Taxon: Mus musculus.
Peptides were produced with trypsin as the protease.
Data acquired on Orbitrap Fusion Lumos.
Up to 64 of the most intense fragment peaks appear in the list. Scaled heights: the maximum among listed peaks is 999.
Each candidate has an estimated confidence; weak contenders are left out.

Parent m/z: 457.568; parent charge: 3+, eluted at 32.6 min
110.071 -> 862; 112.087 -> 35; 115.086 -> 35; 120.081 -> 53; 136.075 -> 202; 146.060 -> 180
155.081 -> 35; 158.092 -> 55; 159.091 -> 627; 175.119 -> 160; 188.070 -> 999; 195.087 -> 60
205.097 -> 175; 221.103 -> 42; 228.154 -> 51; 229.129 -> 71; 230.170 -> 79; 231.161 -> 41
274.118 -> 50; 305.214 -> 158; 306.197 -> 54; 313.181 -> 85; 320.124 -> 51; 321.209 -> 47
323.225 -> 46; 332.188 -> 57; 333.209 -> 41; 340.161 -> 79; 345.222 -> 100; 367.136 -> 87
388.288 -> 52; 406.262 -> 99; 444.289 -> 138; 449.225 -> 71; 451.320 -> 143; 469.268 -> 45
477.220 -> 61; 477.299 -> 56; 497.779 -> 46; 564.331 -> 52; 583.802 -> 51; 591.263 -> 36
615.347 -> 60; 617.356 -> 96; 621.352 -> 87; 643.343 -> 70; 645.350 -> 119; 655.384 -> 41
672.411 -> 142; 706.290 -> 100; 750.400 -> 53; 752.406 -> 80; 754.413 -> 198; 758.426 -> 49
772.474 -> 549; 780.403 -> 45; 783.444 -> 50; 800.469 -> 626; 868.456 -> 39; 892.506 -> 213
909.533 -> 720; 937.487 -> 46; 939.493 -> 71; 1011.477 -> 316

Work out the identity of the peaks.
y1 (205.097); y2 (320.124); b1^2 (231.161); b4 (672.411); b5 (800.469); b6^2 (469.268); b7^2 (497.779); b9^2 (583.802); b4-NH3 (655.384); b5-NH3 (783.444); a5 (772.474); internal-PGGQ (340.161); internal-HGGD (367.136); internal-PGGQH (477.220); immonium H (110.071); immonium R-NH3 (112.087); immonium W (159.091); tag ion (305.214)

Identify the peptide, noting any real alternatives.
* (+304.21)-RPGGQHGGDW (0.99)

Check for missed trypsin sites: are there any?
The peptide contains none.

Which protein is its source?
Mannosyl-oligosaccharide glucosidase (Mogs, Q80UM7), residues 174 to 183.